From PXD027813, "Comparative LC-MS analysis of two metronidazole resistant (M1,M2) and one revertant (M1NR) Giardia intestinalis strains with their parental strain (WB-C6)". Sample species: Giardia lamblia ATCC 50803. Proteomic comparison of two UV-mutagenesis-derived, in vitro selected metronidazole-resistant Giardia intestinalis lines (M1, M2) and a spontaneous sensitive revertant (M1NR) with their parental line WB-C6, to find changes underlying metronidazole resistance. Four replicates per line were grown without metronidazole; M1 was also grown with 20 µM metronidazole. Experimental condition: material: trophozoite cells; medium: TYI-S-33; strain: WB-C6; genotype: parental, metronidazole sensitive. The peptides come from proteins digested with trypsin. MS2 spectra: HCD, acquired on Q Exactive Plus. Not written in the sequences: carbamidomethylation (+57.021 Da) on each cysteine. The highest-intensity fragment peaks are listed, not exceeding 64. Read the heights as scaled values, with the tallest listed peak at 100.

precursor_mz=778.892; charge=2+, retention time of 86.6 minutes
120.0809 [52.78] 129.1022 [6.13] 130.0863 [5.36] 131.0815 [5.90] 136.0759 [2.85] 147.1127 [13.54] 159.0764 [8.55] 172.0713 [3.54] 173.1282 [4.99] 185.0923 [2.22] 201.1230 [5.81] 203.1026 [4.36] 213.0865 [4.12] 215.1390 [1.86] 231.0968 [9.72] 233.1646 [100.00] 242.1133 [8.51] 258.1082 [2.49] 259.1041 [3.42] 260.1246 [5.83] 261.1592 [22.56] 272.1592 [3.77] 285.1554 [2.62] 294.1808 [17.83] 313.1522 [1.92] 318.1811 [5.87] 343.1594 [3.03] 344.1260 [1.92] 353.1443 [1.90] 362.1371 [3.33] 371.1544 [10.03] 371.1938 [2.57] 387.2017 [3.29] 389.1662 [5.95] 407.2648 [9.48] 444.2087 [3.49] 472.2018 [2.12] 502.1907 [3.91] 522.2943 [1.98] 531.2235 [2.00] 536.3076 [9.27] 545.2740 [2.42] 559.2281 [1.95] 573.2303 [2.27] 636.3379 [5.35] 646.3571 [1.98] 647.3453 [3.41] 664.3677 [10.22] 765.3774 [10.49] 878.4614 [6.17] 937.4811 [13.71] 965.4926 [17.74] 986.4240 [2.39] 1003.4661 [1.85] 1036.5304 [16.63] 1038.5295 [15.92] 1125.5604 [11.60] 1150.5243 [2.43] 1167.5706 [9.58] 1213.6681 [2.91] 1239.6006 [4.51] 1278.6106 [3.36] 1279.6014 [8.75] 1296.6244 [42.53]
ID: FIGNSTCIQELFK (almost certain)
Modified residues: only the fixed ones
Explained intensity: 67%
Bonds covered: 10 of 12
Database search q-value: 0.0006
Observed mass: 1555.769 Da
Termini: one end was not made by the enzyme
Peak identities:
120.0809 [52.78][imm F] 129.1022 [6.13][y1-H2O+] 130.0863 [5.36][y1-NH3+] 131.0815 [5.90][n/a] 136.0759 [2.85][n/a] 147.1127 [13.54][y1+] 159.0764 [8.55][n/a] 172.0713 [3.54][int(GN)] 173.1282 [4.99][n/a] 185.0923 [2.22][n/a] 201.1230 [5.81][n/a] 203.1026 [4.36][n/a] 213.0865 [4.12][n/a] 215.1390 [1.86][n/a] 231.0968 [9.72][n/a] 233.1646 [100.00][a2+] 242.1133 [8.51][n/a] 258.1082 [2.49][int(QE)] 259.1041 [3.42][int(GNS)] 260.1246 [5.83][n/a] 261.1592 [22.56][b2+] 272.1592 [3.77][n/a] 285.1554 [2.62][int(IGN)] 294.1808 [17.83][y2+] 313.1522 [1.92][n/a] 318.1811 [5.87][b3+] 343.1594 [3.03][n/a] 344.1260 [1.92][n/a] 353.1443 [1.90][n/a] 362.1371 [3.33][n/a] 371.1544 [10.03][n/a] 371.1938 [2.57][int(IQE)] 387.2017 [3.29][n/a] 389.1662 [5.95][n/a] 407.2648 [9.48][y3+] 444.2087 [3.49][n/a] 472.2018 [2.12][n/a] 502.1907 [3.91][n/a] 522.2943 [1.98][n/a] 531.2235 [2.00][int(CIQE)] 536.3076 [9.27][y4+] 545.2740 [2.42][n/a] 559.2281 [1.95][n/a] 573.2303 [2.27][n/a] 636.3379 [5.35][n/a] 646.3571 [1.98][y5-H2O+] 647.3453 [3.41][y5-NH3+] 664.3677 [10.22][y5+] 765.3774 [10.49][n/a] 878.4614 [6.17][n/a] 937.4811 [13.71][y7+] 965.4926 [17.74][n/a] 986.4240 [2.39][n/a] 1003.4661 [1.85][b9-H2O+] 1036.5304 [16.63][n/a] 1038.5295 [15.92][y8+] 1125.5604 [11.60][y9+] 1150.5243 [2.43][b10+] 1167.5706 [9.58][n/a] 1213.6681 [2.91][n/a] 1239.6006 [4.51][y10+] 1278.6106 [3.36][y11-H2O+] 1279.6014 [8.75][y11-NH3+] 1296.6244 [42.53][y11+]